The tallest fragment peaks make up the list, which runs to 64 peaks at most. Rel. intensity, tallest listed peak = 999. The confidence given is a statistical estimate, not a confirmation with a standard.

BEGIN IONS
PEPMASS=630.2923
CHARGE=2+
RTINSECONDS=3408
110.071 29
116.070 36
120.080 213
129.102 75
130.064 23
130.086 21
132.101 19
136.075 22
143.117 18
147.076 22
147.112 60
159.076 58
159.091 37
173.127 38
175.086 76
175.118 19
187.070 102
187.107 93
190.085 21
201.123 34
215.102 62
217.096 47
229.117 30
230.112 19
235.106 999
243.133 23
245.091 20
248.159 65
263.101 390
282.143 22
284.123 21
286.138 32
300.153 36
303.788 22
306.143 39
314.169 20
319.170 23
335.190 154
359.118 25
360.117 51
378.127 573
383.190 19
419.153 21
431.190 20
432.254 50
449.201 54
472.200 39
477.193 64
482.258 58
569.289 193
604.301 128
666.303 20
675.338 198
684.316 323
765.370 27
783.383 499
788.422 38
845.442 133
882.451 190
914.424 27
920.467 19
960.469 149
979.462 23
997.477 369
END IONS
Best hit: DFDVVDSFSTK
Match confidence: very strong, 99%
Elemental formula: C56H82N12O21; Monoisotopic mass: 1258.5717 Da; Precursor error: -1.3 ppm; Matched intensity: 73%; Bond coverage: 9 of 10; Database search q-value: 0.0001; From protein: Protein LONG AFTER FAR-RED 3-like (LOC116297301, A0A6P8I8H4); Residues: 165-175; Neutral mass: 1258.570 Da
Ion assignments: 120.080 F immonium; 129.102 y1-H2O; 130.086 y1-NH3; 147.112 y1; 187.107 int. DV-CO; 215.102 int. DV; 235.106 a2; 245.091 b2-H2O; 248.159 y2; 263.101 b2; 314.169 int. DVV; 335.190 y3; 360.117 b3-H2O; 378.127 b3; 383.190 y7-H2O²⁺; 449.201 a4; 477.193 b4; 482.258 y4; 569.289 y5; 666.303 y6-H2O; 684.316 y6; 765.370 y7-H2O; 783.383 y7; 882.451 y8; 979.462 y9-H2O; 997.477 y9

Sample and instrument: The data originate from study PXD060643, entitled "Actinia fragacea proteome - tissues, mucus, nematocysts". Biological source: Actinia fragacea. The sample: extract: SDT buffer protein extract, trypsin digest. Proteins were digested with trypsin. Instrument = Q Exactive HF; fragmentation = HCD.